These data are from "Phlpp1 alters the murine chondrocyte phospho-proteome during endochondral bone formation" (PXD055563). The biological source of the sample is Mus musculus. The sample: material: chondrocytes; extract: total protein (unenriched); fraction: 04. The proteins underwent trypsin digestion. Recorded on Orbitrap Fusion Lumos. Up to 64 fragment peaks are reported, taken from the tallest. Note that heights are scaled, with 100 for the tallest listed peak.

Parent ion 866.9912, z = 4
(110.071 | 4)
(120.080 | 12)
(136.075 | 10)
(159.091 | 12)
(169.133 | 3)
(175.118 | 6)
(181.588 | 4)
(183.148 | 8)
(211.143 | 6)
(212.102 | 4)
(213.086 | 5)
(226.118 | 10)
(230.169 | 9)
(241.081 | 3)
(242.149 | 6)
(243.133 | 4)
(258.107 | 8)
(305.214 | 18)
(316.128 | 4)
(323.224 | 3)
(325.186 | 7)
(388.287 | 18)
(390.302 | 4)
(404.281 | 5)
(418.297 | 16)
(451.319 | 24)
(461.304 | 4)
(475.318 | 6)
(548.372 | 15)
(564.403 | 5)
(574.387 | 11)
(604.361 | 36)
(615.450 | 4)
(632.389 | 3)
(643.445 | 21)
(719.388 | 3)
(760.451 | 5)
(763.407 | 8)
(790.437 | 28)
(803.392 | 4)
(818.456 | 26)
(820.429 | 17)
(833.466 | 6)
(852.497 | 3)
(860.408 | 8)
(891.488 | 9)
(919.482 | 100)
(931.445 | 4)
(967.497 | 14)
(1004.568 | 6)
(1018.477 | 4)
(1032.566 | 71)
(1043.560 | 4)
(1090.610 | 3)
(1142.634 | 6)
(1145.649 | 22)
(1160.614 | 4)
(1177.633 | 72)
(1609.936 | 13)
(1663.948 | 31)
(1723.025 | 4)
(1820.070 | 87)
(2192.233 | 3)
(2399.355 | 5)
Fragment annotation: 175.118 (y1), 763.407 (y7), 820.429 (y8), 967.497 (y9), 1177.633 (y11), 1609.936 (y12), 1723.025 (y13), 1820.070 (y14), 2192.233 (y18), 418.297 (b1), 475.318 (b2), 604.361 (b3), 790.437 (b4), 919.482 (b5), 1032.566 (b6), 1145.649 (b7), 1160.614 (y11-NH3), 390.302 (a1), 891.488 (a5), 1004.568 (a6), 183.148 (int PL-CO), 211.143 (int PL), 212.102 (int GPG), 242.149 (int IQ), 243.133 (int EL), 258.107 (int QE), 316.128 (int EW), 643.445 (int PLK[+304.2071]), 120.080 (immonium F), 136.075 (immonium Y), 159.091 (immonium W), 305.214 (tag ion)
Rank 1: [+304.2071]-IGEWELIQESGVPLK[+304.2071]PLFGPGYTGIR
Probability correct: 99%
Matched intensity: 72%
Bond coverage: 16 of 25
Protein: Ubiquitin carboxyl-terminal hydrolase 5 (Usp5, P56399)
Residues the ladder does not order: E9-V12, P16-L17, P20-I25